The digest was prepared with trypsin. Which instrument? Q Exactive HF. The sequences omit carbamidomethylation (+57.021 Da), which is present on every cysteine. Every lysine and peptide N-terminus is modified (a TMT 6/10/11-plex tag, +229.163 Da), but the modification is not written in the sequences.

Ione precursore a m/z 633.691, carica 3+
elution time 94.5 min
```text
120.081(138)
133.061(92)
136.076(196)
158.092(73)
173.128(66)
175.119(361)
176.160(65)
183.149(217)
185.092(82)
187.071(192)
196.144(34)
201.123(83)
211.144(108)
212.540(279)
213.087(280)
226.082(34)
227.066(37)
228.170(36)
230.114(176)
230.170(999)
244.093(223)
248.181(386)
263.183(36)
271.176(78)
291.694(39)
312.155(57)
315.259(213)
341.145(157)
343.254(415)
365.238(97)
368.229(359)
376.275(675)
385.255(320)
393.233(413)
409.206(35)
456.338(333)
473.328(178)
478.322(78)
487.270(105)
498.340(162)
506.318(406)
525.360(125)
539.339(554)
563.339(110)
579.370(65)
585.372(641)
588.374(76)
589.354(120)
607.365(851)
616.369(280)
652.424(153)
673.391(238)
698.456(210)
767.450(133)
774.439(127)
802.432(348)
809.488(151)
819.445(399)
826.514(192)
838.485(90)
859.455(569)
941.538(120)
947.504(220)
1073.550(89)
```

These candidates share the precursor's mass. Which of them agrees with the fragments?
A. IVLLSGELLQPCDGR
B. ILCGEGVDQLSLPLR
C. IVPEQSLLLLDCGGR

Answer: B
Number of matched b and y ions: 2 for A, 14 for B and 2 for C.

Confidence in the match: confident
Fragment ions: 158.092 y1-NH3, 175.119 y1, 226.082 int(GEG-H2O), 230.170 tag ion, 244.093 int(GEG), 271.176 y2-NH3, 315.259 a1, 343.254 b1, 368.229 y3-NH3, 385.255 y3, 456.338 b2, 498.340 y4, 585.372 y5, 588.374 a3, 616.369 b3, 673.391 b4, 698.456 y6, 774.439 a5, 802.432 b5, 809.488 y7-NH3, 826.514 y7, 859.455 b6, 941.538 y8, 1073.550 b8
Probable co-eluting peptide: YITPDQLADLYK (3+), giving 376.275 y1, 506.318 b2, 539.339 y2, 607.365 b3, 652.424 y3, 767.450 y4, 819.445 b5, 838.485 y5, 947.504 b6